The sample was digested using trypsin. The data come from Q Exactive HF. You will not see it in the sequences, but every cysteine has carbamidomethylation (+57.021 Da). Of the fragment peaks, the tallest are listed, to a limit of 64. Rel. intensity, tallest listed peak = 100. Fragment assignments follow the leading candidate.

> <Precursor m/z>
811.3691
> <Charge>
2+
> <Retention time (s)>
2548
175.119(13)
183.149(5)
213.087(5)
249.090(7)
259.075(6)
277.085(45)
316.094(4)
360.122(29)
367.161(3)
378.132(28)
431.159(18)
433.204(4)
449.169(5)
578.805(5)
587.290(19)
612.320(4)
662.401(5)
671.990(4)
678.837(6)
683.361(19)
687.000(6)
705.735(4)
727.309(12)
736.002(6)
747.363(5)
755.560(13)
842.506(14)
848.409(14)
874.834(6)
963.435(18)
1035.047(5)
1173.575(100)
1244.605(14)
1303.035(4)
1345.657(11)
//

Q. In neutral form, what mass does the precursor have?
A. 1620.724 Da. Working: subtract the proton mass 1.00728 from the m/z, then multiply by 2.

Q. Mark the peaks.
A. 175.119 -> y1, 433.204 -> y3, 747.363 -> y6, 848.409 -> y7, 963.435 -> y8, 1173.575 -> y10, 587.290 -> y10(2+), 1244.605 -> y11, 1345.657 -> y12, 277.085 -> b2, 378.132 -> b3, 449.169 -> b4, 213.087 -> b2-64, 259.075 -> b2-18, 360.122 -> b3-18, 431.159 -> b4-18, 249.090 -> a2

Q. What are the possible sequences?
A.
- M[+15.9949]ETAPIDTSNIEER 99%